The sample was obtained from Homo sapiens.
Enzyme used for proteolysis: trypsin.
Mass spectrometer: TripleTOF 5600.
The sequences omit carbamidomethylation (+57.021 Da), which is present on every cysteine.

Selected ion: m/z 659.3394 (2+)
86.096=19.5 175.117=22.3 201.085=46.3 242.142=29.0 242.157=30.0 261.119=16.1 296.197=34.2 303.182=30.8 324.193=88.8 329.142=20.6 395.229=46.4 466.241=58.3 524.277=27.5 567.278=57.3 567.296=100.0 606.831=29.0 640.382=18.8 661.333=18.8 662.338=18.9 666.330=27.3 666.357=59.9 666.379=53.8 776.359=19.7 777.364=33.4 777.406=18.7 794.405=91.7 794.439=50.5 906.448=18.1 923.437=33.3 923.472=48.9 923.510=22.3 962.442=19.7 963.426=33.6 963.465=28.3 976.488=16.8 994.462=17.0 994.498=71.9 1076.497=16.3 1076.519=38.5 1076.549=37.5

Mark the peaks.
immonium L/I 86.096 | y1+ 175.117 | a3+ 296.197 | y2+ 303.182 | b3+ 324.193 | b4+ 395.229 | y3+ 466.241 | b5+ 524.277 | y4+ 567.296 | y5+ 666.357 | y6+ 794.405 | y7-NH3+ 906.448 | y7+ 923.472 | y8-H2O+ 976.488 | y8+ 994.498 | y9-NH3+ 1076.549

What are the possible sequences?
[Gln->pyro-Glu]-QLVAEQVTYQR, high

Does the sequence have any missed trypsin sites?
No.

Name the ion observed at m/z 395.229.
The peak at m/z 395.229 belongs to b4+, i.e. the first 4 residues (QLVA), charge 1+.

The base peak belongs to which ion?
The signal at m/z 567.296 is annotated y4+: the last 4 residues (TYQR), charge 1+.